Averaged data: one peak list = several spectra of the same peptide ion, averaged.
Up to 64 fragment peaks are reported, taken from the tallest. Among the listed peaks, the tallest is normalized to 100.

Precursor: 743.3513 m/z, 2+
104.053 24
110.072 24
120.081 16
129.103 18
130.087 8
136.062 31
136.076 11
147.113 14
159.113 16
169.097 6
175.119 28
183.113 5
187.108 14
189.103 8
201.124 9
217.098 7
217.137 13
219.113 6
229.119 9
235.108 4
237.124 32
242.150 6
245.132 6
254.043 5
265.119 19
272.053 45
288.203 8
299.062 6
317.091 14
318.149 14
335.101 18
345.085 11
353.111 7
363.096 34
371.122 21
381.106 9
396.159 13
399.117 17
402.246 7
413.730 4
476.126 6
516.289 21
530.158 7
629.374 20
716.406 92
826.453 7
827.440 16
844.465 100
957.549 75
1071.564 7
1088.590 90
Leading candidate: MS(+79.97)VMLQSLNNIR (secure, 99%)
Chemical formula: C58H105N18O21PS2
Monoisotopic mass: 1484.6881 Da
Matched intensity: 53%
Protein: DNA-binding protein StpA (stpA, P0ACG1)
Residues: 1-12
Protein's organism: Escherichia coli
Stretches of unproven order: M1-V3
Assigned peaks:
104.053 24 imm M
110.072 24 ?
120.081 16 ?
129.103 18 ?
130.087 8 ?
136.062 31 ?
136.076 11 ?
147.113 14 ?
159.113 16 ?
169.097 6 ?
175.119 28 y1
183.113 5 internal SL-H2O
187.108 14 ?
189.103 8 ?
201.124 9 internal SL
217.098 7 ?
217.137 13 internal ML-CO
219.113 6 ?
229.119 9 ?
235.108 4 ?
237.124 32 ?
242.150 6 internal LQ
245.132 6 internal ML
254.043 5 ?
265.119 19 ?
272.053 45 ?
288.203 8 y2
299.062 6 ?
317.091 14 ?
318.149 14 ?
335.101 18 ?
345.085 11 ?
353.111 7 ?
363.096 34 ?
371.122 21 ?
381.106 9 ?
396.159 13 ?
399.117 17 ?
402.246 7 y3
413.730 4 y7-H2O^2
476.126 6 ?
516.289 21 y4
530.158 7 ?
629.374 20 y5
716.406 92 y6
826.453 7 y7-H2O
827.440 16 y7-NH3
844.465 100 y7
957.549 75 y8
1071.564 7 y9-NH3
1088.590 90 y9

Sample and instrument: The sample derives from Escherichia coli. The fragmentation method was HCD.